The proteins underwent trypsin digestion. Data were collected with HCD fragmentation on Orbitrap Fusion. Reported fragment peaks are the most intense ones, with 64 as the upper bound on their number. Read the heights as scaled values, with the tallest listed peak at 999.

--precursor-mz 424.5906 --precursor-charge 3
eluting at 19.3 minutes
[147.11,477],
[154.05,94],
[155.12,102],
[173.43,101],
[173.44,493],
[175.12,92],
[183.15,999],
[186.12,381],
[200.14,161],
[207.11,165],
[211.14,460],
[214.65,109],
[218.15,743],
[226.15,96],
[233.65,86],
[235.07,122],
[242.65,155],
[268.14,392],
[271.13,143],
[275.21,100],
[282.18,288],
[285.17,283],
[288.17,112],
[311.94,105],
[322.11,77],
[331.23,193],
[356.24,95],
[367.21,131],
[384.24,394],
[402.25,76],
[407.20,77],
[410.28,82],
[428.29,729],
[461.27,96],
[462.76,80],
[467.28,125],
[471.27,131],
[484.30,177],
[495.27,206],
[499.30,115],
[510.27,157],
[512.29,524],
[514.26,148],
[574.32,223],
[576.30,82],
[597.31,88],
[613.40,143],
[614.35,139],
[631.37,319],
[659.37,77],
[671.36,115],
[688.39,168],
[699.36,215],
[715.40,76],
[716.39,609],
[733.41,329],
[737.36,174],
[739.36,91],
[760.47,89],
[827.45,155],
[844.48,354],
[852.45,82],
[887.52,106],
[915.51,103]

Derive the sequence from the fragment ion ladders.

Since the precursor at m/z 424.5906 has charge 3+, its neutral mass is 1270.750 Da.

The y ions, taken from the C-terminus, build up from water plus a proton (19.018):
y1 147.11: +128.09 = K
y2 218.15: +71.04 = A
y3 331.23: +113.08 = L/I
y4 428.29: +97.06 = P
y6 613.40: +185.11 = maybe G + K; order not shown
y7 760.47: +147.07 = F
Remainder from the last y ion to MH+: 511.29 = a gap of unknown composition

Series: b; read from: N-terminus; start: a proton (1.007):
b2 285.17: +284.16 = maybe Q + R; order not shown
b3 384.24: +99.07 = V
b4 512.29: +128.05 = Q
b5 659.37: +147.08 = F
b6 716.39: +57.02 = G
b7 844.48: +128.09 = K

Result: <gap 284.16>VQFGKPLAK, incomplete where a mass is shown. Leu and Ile weigh the same, so both are written L.

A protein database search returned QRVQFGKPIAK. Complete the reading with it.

QR accounts for the 284.16 gap (calc. 284.160).
Total: 1270.751 Da calculated, 1270.750 Da from the precursor.

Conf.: confident, 99%
Assigned peaks: [(147.11, "y1 +K"), (218.15, "y2 +A"), (331.23, "y3 +I"), (428.29, "y4 +P"), (214.65, "y4^2+"), (613.40, "y6 +GK"), (760.47, "y7 +F"), (285.17, "b2 +QR"), (384.24, "b3 +V"), (512.29, "b4 +Q"), (659.37, "b5 +F"), (716.39, "b6 +G"), (844.48, "b7 +K"), (471.27, "b8^2+ +P"), (200.14, "y2-H2O"), (410.28, "y4-H2O"), (268.14, "b2-NH3"), (367.21, "b3-NH3"), (495.27, "b4-NH3"), (699.36, "b6-NH3"), (827.45, "b7-NH3"), (462.76, "b8-NH3^2+"), (356.24, "a3"), (484.30, "a4"), (631.37, "a5"), (688.39, "a6"), (183.15, "internal PI-CO"), (186.12, "internal GK"), (211.14, "internal PI"), (226.15, "internal KP"), (282.18, "internal PIA")]